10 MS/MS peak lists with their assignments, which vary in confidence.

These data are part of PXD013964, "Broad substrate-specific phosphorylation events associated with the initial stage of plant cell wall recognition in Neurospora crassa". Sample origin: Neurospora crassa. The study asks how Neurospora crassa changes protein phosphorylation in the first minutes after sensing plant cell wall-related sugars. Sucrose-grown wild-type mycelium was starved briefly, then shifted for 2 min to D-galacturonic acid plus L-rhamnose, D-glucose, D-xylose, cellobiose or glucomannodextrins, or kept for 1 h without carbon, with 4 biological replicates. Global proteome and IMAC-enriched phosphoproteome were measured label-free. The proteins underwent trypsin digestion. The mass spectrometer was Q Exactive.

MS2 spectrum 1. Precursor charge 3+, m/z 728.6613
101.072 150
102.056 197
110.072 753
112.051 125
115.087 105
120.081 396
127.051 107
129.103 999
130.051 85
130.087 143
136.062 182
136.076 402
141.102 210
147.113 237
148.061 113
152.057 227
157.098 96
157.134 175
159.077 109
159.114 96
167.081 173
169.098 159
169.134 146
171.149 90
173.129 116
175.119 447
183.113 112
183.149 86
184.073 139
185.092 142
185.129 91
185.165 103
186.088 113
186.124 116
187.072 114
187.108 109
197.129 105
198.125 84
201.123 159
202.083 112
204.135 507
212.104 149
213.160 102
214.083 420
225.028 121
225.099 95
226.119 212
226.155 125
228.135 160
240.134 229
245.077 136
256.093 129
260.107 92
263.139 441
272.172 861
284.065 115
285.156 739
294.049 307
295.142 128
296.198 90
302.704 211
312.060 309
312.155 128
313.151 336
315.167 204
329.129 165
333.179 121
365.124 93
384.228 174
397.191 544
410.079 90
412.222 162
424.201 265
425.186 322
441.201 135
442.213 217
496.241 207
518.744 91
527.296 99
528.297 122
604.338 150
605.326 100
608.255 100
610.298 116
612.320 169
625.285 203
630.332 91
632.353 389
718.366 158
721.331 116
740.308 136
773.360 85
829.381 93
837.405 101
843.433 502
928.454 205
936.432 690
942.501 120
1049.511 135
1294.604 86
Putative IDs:
  S[Phospho]GSVVQGNTSHLPVDEYEGK with an M+1 precursor	likely
  SGS[Phospho]VVQGNTSHLPVDEYEGK with an M+1 precursor	long shot
Localization is not certain.
From protein: Syntaxin (NCU07939, Q7S9X9)
Fragment assignments for the leading candidate:
- 147.113: y1+
- 204.135: y2+
- 333.179: y3+
- 496.241: y4+
- 625.285: y5+
- 740.308: y6+
- 936.432: y8+
- 1049.511: y9+
- 773.360: y14++
- 225.028: b2+
- 312.060: b3+
- 129.103: y1-H2O+
- 130.087: y1-NH3+
- 186.124: y2-H2O+
- 187.108: y2-NH3+
- 315.167: y3-H2O+
- 608.255: y5-NH3+
- 127.051: b2-H3PO4+
- 214.083: b3-H3PO4+
- 294.049: b3-H2O+
- 412.222: b5-H3PO4+
- 518.744: b11-H3PO4++
- 284.065: a3+
- 285.156: int. VQG
- 312.155: int. PVD
- 384.228: int. VVQG
- 441.201: int. PVDE
- 101.072: immonium Q
- 102.056: immonium E
- 110.072: immonium H
- 136.076: immonium Y

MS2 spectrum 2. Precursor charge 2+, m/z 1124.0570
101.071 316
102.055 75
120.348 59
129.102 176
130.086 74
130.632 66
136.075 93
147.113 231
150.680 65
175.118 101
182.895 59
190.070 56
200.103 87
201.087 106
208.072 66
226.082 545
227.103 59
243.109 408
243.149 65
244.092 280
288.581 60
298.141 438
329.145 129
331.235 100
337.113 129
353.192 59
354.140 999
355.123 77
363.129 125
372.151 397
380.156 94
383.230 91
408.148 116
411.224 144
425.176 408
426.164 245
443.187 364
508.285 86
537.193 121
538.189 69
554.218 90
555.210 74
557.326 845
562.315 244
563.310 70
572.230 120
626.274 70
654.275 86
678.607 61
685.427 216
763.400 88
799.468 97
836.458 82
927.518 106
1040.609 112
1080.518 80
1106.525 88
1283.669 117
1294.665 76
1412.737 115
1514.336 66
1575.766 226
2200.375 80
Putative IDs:
  ENQAEVYENELQNKPEAIK with an M+1 precursor	near certain
Elemental formula: C96H152N26O36 | Monoisotopic mass: 2245.0863 Da | Explained intensity: 73% | From protein: Probable vesicular-fusion protein sec17 homolog (B1D1.150, Q9P6A5)
Fragment assignments:
- 147.113: y1+
- 331.235: y3+
- 557.326: y5+
- 685.427: y6+
- 799.468: y7+
- 927.518: y8+
- 1040.609: y9+
- 1412.737: y12+
- 244.092: b2+
- 372.151: b3+
- 443.187: b4+
- 572.230: b5+
- 129.102: y1-H2O+
- 130.086: y1-NH3+
- 226.082: b2-H2O+
- 354.140: b3-H2O+
- 355.123: b3-NH3+
- 425.176: b4-H2O+
- 426.164: b4-NH3+
- 554.218: b5-H2O+
- 555.210: b5-NH3+
- 654.275: b6-NH3+
- 102.055: a1+
- 200.103: int. QA
- 201.087: int. AE
- 227.103: int. PE
- 243.109: int. NQ
- 298.141: int. PEA
- 329.145: int. QAE
- 411.224: int. PEAI
- 101.071: immonium Q
- 136.075: immonium Y

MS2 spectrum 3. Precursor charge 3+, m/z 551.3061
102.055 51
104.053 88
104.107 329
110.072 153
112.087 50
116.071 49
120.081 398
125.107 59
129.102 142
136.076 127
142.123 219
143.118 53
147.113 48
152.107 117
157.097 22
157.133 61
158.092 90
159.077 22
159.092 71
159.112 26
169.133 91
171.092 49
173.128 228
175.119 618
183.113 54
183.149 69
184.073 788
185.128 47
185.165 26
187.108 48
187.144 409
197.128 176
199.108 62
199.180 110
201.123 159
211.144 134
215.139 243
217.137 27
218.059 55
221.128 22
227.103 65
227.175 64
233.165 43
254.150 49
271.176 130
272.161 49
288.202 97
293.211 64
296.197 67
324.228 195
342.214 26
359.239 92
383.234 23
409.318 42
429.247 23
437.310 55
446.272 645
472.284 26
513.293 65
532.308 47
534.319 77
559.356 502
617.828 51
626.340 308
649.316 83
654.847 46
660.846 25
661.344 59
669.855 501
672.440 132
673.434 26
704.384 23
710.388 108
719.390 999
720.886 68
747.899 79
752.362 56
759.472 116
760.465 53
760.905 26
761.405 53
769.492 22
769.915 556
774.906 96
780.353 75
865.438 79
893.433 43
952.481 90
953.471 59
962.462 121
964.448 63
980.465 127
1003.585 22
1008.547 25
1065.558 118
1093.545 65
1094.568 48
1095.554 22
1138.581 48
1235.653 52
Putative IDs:
  LTVSPEMLSLLSALR + a sodium ion in place of a proton (+21.982 Da) (site open)	very likely
From protein: Phosphomannomutase (sec53, Q7SCR9)
Fragment assignments:
- 175.119: y1+
- 288.202: y2+
- 359.239: y3+
- 446.272: y4+
- 559.356: y5+
- 672.440: y6+
- 759.472: y7+
- 626.340: y11++
- 669.855: y12++
- 719.390: y13++
- 769.915: y14++
- 215.139: b2+
- 649.316: b6+
- 780.353: b7+
- 893.433: b8+
- 980.465: b9+
- 158.092: y1-NH3+
- 271.176: y2-NH3+
- 342.214: y3-NH3+
- 429.247: y4-NH3+
- 617.828: y11-NH3++
- 660.846: y12-H2O++
- 661.344: y12-NH3++
- 710.388: y13-H2O++
- 760.905: y14-H2O++
- 761.405: y14-NH3++
- 197.128: b2-H2O+
- 296.197: b3-H2O+
- 962.462: b9-H2O+
- 187.144: a2+
- 752.362: a7+
- 952.481: a9+
- 157.133: int. AL-CO
- 159.077: int. SA
- 159.112: int. VS-CO
- 173.128: int. TV-CO
- 183.113: int. TV-H2O
- 185.128: int. AL
- 187.108: int. VS
- 199.180: int. LL-CO
- 201.123: int. TV
- 227.175: int. LL
- 254.150: int. LSA-H2O
- 272.161: int. LSA
- 104.053: immonium M
- 112.087: immonium R-NH3

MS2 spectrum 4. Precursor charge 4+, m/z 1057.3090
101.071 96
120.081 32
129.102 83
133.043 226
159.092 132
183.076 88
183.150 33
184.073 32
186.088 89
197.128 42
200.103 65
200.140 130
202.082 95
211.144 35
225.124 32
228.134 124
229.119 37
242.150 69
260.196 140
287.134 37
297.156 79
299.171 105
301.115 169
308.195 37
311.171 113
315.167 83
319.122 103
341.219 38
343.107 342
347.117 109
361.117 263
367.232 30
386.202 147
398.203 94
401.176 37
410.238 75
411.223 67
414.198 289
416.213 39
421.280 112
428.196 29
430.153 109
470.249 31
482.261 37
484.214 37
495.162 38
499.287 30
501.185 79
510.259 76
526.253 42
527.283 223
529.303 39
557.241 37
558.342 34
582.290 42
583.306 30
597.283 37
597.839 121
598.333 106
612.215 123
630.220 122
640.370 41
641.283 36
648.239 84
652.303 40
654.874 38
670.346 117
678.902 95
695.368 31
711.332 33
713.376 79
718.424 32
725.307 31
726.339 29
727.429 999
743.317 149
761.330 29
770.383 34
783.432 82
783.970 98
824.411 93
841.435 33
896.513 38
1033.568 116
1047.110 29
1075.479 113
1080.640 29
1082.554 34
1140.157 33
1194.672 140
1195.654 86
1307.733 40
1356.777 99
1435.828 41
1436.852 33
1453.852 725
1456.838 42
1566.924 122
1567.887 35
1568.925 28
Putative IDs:
  EAC[Carbamidomethyl]WTISNITAGNSAQIQSVIDANIIPPLIHLLSHADLK with an M+2 precursor	likely
  EAC[Carbamidomethyl]WTISNITAGN[Deamidated]SAQIQSVIDANIIPPLIHLLSHADLK with an M+1 precursor	long shot
A deamidated peptide is hard to tell from a heavier isotope of the unmodified one.
Fragment assignments for the leading candidate:
- 260.196: y2+
- 670.346: y6+
- 783.432: y7+
- 896.513: y8+
- 1033.568: y9+
- 1356.777: y12+
- 678.902: y12++
- 1453.852: y13+
- 727.429: y13++
- 1566.924: y14+
- 783.970: y14++
- 1047.110: y19++
- 1140.157: y21++
- 361.117: b3+
- 648.239: b5+
- 761.330: b6+
- 1075.479: b9+
- 129.102: y1-H2O+
- 1435.828: y13-H2O+
- 1436.852: y13-NH3+
- 718.424: y13-H2O++
- 1195.654: y22-NH3++
- 183.076: b2-H2O+
- 343.107: b3-H2O+
- 743.317: b6-H2O+
- 183.150: int. IP-CO
- 184.073: int. SN-H2O
- 186.088: int. AN
- 200.103: int. AQ
- 200.140: int. NI-CO
- 202.082: int. SN
- 211.144: int. IP
- 228.134: int. NI
- 229.119: int. ID
- 242.150: int. QI
- 287.134: int. SAQ
- 297.156: int. ISN-H2O
- 299.171: int. ANI
- 301.115: int. DAN
- 308.195: int. IPP
- 315.167: int. ISN
- 319.122: int. C[Carbamidomethyl]W-CO
- 341.219: int. NII
- 347.117: int. C[Carbamidomethyl]W
- 401.176: int. NSAQ
- 414.198: int. IDAN
- 416.213: int. TISN
- 421.280: int. IIPP
- 558.342: int. PPLIH
- 101.071: immonium Q
- 133.043: immonium C(cam)
- 159.092: immonium W

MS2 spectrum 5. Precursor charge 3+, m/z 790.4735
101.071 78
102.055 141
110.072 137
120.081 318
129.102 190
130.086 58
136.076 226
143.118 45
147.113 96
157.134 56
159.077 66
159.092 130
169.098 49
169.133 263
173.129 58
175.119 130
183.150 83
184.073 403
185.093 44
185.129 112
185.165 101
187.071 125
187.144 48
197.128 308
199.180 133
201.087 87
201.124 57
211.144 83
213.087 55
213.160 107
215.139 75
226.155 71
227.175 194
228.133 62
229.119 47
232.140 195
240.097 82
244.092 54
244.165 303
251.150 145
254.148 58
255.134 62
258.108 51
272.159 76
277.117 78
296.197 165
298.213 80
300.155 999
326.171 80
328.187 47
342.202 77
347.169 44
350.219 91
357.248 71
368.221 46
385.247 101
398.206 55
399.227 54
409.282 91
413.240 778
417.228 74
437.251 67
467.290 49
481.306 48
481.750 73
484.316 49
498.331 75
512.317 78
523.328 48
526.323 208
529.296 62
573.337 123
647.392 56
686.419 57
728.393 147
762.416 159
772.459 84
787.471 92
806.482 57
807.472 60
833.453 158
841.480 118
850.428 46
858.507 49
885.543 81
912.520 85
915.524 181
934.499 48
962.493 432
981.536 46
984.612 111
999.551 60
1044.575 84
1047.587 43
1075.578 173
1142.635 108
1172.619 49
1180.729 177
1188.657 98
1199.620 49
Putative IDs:
  LHVSPLDAELLPVVLNSTLLPK with an M+1 precursor	near certain
Elemental formula: C110H186N26O31 | Monoisotopic mass: 2367.3777 Da | Explained intensity: 38% | From protein: Uncharacterized protein (NCU05602, Q7S6W3)
Fragment assignments:
- 147.113: y1+
- 244.165: y2+
- 357.248: y3+
- 772.459: y7+
- 885.543: y8+
- 984.612: y9+
- 1180.729: y11+
- 251.150: b2+
- 350.219: b3+
- 437.251: b4+
- 647.392: b6+
- 762.416: b7+
- 833.453: b8+
- 417.228: b8++
- 962.493: b9+
- 481.750: b9++
- 1075.578: b10+
- 1188.657: b11+
- 129.102: y1-H2O+
- 130.086: y1-NH3+
- 226.155: y2-H2O+
- 934.499: a9+
- 1047.587: a10+
- 296.197: int. PVV
- 300.155: int. LDA
- 326.171: int. PLD
- 409.282: int. LPVV
- 523.328: int. PVVLN
- 102.055: immonium E
- 110.072: immonium H

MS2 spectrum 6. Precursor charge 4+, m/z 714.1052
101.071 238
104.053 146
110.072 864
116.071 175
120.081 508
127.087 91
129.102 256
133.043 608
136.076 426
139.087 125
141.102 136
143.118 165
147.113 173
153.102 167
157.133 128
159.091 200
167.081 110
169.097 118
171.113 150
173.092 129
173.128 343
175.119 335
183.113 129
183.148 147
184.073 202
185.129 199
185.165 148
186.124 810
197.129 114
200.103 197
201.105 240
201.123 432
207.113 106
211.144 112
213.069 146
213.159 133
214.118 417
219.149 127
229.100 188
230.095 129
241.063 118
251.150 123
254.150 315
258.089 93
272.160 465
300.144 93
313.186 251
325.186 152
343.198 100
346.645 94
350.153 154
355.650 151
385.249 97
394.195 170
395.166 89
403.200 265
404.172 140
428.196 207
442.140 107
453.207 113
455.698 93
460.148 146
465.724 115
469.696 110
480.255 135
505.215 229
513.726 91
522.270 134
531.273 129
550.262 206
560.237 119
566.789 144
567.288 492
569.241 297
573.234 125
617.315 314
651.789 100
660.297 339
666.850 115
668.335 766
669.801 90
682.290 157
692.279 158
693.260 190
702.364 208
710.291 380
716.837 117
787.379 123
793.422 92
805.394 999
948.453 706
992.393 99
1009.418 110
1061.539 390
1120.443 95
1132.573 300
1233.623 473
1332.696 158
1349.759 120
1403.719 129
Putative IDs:
  C[Carbamidomethyl]PSDLHPMAQLSLAVTALE[Methyl]HTSSFAR	very likely
Elemental formula: C123H197N35O39S2 | Monoisotopic mass: 2852.3949 Da | Explained intensity: 73% | From protein: Citrate synthase, mitochondrial (cit-1, P34085)
Fragment assignments:
- 175.119: y1+
- 480.255: y4+
- 567.288: y5+
- 668.335: y6+
- 805.394: y7+
- 403.200: y7++
- 948.453: y8+
- 1061.539: y9+
- 531.273: y9++
- 1132.573: y10+
- 566.789: y10++
- 1233.623: y11+
- 617.315: y11++
- 1332.696: y12+
- 666.850: y12++
- 1403.719: y13+
- 702.364: y13++
- 258.089: b2+
- 460.148: b4+
- 573.234: b5+
- 710.291: b6+
- 355.650: b6++
- 404.172: b7++
- 469.696: b8++
- 1009.418: b9+
- 505.215: b9++
- 569.241: b10++
- 550.262: y5-NH3+
- 787.379: y7-H2O+
- 394.195: y7-H2O++
- 465.724: y8-H2O++
- 522.270: y9-H2O++
- 793.422: y15-H2O++
- 442.140: b4-H2O+
- 692.279: b6-H2O+
- 346.645: b6-H2O++
- 395.166: b7-H2O++
- 1120.443: b10-NH3+
- 560.237: b10-H2O++
- 660.297: b12-H2O++
- 716.837: b13-H2O++
- 133.043: a1+
- 230.095: a2+
- 143.118: int. AV-CO
- 157.133: int. LA-CO
- 171.113: int. AV
- 173.092: int. TA
- 173.128: int. LS-CO
- 183.113: int. LS-H2O
- 185.129: int. LA
- 200.103: int. AQ
- 201.105: int. PM-CO
- 201.123: int. LS
- 229.100: int. PM
- 251.150: int. LH
- 254.150: int. SLA-H2O
- 272.160: int. SLA
- 313.186: int. AQL
- 343.198: int. AVTA
- 428.196: int. PMAQ
- 453.207: int. SDLH
- 101.071: immonium Q
- 104.053: immonium M
- 110.072: immonium H
- 120.081: immonium F

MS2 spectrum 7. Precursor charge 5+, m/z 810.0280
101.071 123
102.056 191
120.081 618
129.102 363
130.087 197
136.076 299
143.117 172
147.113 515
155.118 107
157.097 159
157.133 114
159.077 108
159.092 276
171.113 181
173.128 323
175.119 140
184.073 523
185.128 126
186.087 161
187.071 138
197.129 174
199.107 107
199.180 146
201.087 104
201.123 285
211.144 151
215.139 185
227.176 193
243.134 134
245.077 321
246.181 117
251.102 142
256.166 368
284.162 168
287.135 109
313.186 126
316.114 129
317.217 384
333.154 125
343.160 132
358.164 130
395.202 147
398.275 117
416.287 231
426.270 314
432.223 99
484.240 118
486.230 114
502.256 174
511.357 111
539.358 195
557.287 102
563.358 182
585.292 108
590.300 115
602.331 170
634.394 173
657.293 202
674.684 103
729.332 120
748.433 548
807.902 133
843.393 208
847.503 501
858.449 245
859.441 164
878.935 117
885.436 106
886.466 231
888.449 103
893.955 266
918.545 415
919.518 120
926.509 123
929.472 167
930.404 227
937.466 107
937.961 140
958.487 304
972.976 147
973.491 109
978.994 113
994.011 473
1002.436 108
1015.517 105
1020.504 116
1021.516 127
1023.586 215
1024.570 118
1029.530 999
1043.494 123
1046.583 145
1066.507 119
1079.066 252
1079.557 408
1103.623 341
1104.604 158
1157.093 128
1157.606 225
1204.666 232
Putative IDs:
  LSTAEIEAALIEHHSIAEAAVVGVADELTGQAVNAFVAVK with an M+2 precursor	near certain
Elemental formula: C179H291N47O59 | Monoisotopic mass: 4043.1215 Da | Explained intensity: 62% | From protein: Acetyl-coenzyme A synthetase (acu-5, P16929)
Fragment assignments:
- 147.113: y1+
- 246.181: y2+
- 317.217: y3+
- 416.287: y4+
- 563.358: y5+
- 634.394: y6+
- 748.433: y7+
- 847.503: y8+
- 918.545: y9+
- 1046.583: y10+
- 1103.623: y11+
- 1204.666: y12+
- 201.123: b2+
- 502.256: b5+
- 886.466: b9+
- 858.449: b16++
- 893.955: b17++
- 958.487: b18++
- 994.011: b19++
- 1029.530: b20++
- 1079.066: b21++
- 1157.093: b23++
- 129.102: y1-H2O+
- 130.087: y1-NH3+
- 398.275: y4-H2O+
- 284.162: b3-H2O+
- 484.240: b5-H2O+
- 173.128: a2+
- 143.117: int. AV-CO
- 157.097: int. VG
- 157.133: int. AL-CO
- 159.077: int. TG
- 171.113: int. AV
- 185.128: int. AL
- 186.087: int. GQ
- 187.071: int. AD
- 197.129: int. LT-H2O
- 199.180: int. LI-CO
- 201.087: int. AE
- 215.139: int. LT
- 227.176: int. LI
- 243.134: int. EI
- 245.077: int. DE
- 256.166: int. AAL
- 287.135: int. TGQ
- 316.114: int. ADE
- 333.154: int. NAF
- 343.160: int. AEAA
- 432.223: int. VNAF
- 101.071: immonium Q
- 102.056: immonium E
- 120.081: immonium F

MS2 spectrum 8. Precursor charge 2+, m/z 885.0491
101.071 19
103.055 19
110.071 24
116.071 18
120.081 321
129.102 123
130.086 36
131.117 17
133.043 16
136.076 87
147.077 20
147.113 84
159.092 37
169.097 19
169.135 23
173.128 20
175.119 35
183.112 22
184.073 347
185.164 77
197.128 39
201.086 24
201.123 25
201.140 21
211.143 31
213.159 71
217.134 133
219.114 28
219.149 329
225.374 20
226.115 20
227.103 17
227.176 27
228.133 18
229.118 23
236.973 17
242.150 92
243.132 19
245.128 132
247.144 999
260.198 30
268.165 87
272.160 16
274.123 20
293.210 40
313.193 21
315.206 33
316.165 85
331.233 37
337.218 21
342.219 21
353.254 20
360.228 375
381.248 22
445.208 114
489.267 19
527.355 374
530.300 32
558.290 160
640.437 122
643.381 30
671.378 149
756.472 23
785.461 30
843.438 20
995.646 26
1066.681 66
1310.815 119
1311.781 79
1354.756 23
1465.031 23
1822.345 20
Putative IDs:
  FVIVPFAELLLPVALK	near certain
Elemental formula: C90H145N17O19 | Monoisotopic mass: 1768.0903 Da | Explained intensity: 75% | From protein: MRS7 family protein (NCU03217, Q7SGV2) | Cleavage: one end was not made by the enzyme
Fragment assignments:
- 147.113: y1+
- 260.198: y2+
- 331.233: y3+
- 527.355: y5+
- 640.437: y6+
- 995.646: y9+
- 1066.681: y10+
- 1310.815: y12+
- 247.144: b2+
- 360.228: b3+
- 129.102: y1-H2O+
- 130.086: y1-NH3+
- 342.219: b3-H2O+
- 219.149: a2+
- 169.135: int. VP-CO
- 185.164: int. VI-CO
- 197.128: int. VP
- 201.086: int. AE
- 211.143: int. LP
- 213.159: int. VI
- 217.134: int. PF-CO
- 219.114: int. FA
- 227.176: int. LL
- 243.132: int. EL
- 245.128: int. PF
- 268.165: int. PVA
- 316.165: int. PFA
- 381.248: int. LPVA
- 445.208: int. PFAE
- 558.290: int. PFAEL
- 671.378: int. PFAELL
- 120.081: immonium F

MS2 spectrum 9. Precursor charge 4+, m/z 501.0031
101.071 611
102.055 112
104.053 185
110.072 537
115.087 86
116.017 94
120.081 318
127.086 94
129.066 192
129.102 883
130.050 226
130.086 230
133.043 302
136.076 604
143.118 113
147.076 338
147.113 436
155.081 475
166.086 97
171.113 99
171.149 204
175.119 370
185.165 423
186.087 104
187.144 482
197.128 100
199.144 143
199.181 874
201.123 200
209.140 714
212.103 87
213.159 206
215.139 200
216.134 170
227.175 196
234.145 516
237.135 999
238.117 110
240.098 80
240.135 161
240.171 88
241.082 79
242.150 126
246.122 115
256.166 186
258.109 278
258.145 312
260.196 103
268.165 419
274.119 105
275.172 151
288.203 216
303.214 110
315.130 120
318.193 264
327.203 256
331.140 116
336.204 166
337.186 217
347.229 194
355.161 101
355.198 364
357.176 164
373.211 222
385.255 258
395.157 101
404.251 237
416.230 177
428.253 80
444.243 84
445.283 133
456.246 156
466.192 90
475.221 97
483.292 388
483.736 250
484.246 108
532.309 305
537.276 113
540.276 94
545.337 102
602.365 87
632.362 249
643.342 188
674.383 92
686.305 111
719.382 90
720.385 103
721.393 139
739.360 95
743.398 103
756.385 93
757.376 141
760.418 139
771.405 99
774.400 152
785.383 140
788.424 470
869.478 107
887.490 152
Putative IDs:
  KKNPGYYDLTC[Carbamidomethyl]QSGLQK with an M+1 precursor	very likely
Elemental formula: C87H138N24O28S | Monoisotopic mass: 1998.9833 Da | Explained intensity: 21% | From protein: Large ribosomal subunit protein uL10m (mrpl11, Q7RZ62)
Fragment assignments:
- 147.113: y1+
- 275.172: y2+
- 445.283: y4+
- 532.309: y5+
- 129.102: b2++
- 483.736: b8++
- 540.276: b9++
- 130.086: y1-NH3+
- 258.145: y2-NH3+
- 428.253: y4-NH3+
- 643.342: y6-NH3+
- 240.171: b2-NH3+
- 475.221: b8-NH3++
- 101.071: immonium Q
- 133.043: immonium C(cam)
- 136.076: immonium Y

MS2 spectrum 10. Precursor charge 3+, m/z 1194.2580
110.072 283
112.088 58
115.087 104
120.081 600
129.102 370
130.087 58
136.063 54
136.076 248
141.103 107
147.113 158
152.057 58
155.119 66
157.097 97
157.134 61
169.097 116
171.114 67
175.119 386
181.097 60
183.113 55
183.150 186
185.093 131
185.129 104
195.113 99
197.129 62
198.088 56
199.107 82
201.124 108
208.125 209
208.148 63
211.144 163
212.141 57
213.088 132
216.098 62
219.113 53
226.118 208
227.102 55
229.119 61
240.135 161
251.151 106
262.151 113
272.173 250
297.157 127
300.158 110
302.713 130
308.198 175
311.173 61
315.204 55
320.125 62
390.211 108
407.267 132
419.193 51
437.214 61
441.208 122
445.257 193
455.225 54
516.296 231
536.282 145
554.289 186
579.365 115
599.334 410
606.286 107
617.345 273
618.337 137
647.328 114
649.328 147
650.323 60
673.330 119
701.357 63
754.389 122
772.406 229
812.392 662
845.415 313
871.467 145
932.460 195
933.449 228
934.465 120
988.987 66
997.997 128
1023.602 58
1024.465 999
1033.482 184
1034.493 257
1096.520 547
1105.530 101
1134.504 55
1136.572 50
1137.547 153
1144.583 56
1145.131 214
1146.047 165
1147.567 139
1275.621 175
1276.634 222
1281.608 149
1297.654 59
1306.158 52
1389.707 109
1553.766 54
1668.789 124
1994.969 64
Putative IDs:
  VGSAGS[Phospho]IFAVPPHLATPPIVGSYGSIPDYGTTQSR with an M+1 precursor	likely
  VGS[Phospho]AGSIFAVPPHLATPPIVGSYGSIPDYGTTQSR with an M+1 precursor	long shot
Localization is not certain.
From protein: Vacuolar amino acid transporter 1 (NCU06231, Q7SBS4)
Fragment assignments for the leading candidate:
- 175.119: y1+
- 262.151: y2+
- 390.211: y3+
- 649.328: y6+
- 812.392: y7+
- 1024.465: y9+
- 1137.547: y10+
- 1281.608: y12+
- 1994.969: y19+
- 997.997: y19++
- 1306.158: y25++
- 157.097: b2+
- 988.987: y19-H2O++
- 1297.654: y25-NH3++
- 226.118: b3-H2O+
- 297.157: b4-H2O+
- 441.208: b6-H3PO4+
- 554.289: b7-H3PO4+
- 701.357: b8-H3PO4+
- 772.406: b9-H3PO4+
- 871.467: b10-H3PO4+
- 129.102: a2+
- 198.088: int. GSA-H2O
- 216.098: int. GSA
- 308.198: int. PPI
- 407.267: int. PPIV
- 445.257: int. PPHL
- 516.296: int. PPHLA
- 617.345: int. PPHLAT
- 110.072: immonium H
- 112.088: immonium R-NH3
- 120.081: immonium F
- 136.076: immonium Y